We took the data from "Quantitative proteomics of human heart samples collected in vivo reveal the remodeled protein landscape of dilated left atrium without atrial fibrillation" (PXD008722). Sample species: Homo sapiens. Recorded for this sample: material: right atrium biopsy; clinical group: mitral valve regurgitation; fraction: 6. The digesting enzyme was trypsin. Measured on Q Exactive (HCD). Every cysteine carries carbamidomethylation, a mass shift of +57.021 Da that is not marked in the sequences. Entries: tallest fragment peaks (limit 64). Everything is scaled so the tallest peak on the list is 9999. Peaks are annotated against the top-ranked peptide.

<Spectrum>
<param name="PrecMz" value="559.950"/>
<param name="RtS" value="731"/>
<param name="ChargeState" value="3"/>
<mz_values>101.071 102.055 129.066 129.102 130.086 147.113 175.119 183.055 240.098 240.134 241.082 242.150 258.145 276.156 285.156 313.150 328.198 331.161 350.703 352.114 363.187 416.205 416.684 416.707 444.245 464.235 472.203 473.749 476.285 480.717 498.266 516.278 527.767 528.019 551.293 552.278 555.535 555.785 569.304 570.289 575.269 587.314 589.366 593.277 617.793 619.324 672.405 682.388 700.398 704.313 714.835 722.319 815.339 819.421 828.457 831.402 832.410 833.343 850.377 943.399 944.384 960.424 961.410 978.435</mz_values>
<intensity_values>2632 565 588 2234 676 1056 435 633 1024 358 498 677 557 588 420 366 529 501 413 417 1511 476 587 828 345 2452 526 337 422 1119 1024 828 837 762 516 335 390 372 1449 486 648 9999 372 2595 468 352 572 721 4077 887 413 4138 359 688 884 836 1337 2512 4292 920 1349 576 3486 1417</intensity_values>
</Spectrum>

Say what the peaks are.
147.113,y1
276.156,y2
363.187,y3
464.235,y4
593.277,y5
722.319,y6
850.377,y7
978.435,y8
328.198,b3
516.278,b5
587.314,b6
700.398,b7
350.703,b7^2
828.457,b8
129.102,y1-H2O
130.086,y1-NH3
258.145,y2-H2O
575.269,y5-H2O
704.313,y6-H2O
416.684,y7-H2O^2
960.424,y8-H2O
961.410,y8-NH3
480.717,y8-H2O^2
240.134,b2-NH3
498.266,b5-H2O
569.304,b6-H2O
570.289,b6-NH3
285.156,b6-H2O^2
682.388,b7-H2O
672.405,a7
242.150,LQ internal
331.161,ATSA internal
101.071,imm Q
102.055,imm E

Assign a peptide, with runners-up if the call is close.
- KQATSALQQEETSEK - 0.99